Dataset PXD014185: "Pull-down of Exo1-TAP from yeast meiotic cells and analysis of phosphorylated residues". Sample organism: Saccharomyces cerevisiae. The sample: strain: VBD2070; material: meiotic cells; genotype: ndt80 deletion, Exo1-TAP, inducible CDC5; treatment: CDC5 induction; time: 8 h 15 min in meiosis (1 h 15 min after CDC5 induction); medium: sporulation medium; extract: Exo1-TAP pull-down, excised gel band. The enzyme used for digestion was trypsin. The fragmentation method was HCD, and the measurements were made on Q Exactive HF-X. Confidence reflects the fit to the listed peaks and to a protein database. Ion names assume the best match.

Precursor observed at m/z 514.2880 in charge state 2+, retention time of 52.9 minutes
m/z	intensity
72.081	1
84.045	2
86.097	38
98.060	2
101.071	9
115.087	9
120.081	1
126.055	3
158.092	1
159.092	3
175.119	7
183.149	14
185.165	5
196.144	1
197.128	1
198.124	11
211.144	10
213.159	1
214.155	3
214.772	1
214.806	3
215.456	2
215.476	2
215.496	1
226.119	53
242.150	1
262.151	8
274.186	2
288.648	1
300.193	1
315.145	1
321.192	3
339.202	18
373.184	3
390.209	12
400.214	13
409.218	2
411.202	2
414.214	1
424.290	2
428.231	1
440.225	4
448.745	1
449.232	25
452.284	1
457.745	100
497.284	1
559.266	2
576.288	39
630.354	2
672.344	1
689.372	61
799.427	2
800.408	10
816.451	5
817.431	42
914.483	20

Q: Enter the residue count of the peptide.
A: Number of residues: 8.

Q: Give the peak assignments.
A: 175.12 y1 +R, 262.15 y2 +S, 390.21 y3 +Q, 576.29 y4 +W, 288.65 y4^2, 689.37 y5 +L, 817.43 y6 +Q, 409.22 y6^2, 914.48 y7 +P, 457.75 y7^2, 211.14 b2 +IP, 339.20 b3 +Q, 452.28 b4 +L, 158.09 y1-NH3, 373.18 y3-NH3, 559.27 y4-NH3, 672.34 y5-NH3, 799.43 y6-H2O, 800.41 y6-NH3, 400.21 y6-H2O^2, 448.75 y7-H2O^2, 449.23 y7-NH3^2, 321.19 b3-H2O, 183.15 a2, 424.29 a4, 198.12 int PQ-CO, 214.16 int QL-CO, 226.12 int PQ, 242.15 int QL, 315.15 int WQ, 428.23 int QLW, 84.05 Imm-Q-NH3, 86.10 Imm-L/I, 101.07 Imm-Q, 159.09 Imm-W

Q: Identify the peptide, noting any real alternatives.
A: IPQLWQSR
Probability correct: 99%

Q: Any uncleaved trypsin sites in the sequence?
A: Zero missed sites.

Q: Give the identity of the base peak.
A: The peak at m/z 457.745 comes from y7^2, that is, the last 7 residues (PQLWQSR), charge 2+.

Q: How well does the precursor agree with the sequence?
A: Using the theoretical m/z of 514.2878, one obtains an error of +0.4 ppm.

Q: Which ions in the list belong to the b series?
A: b2, b3 and b4.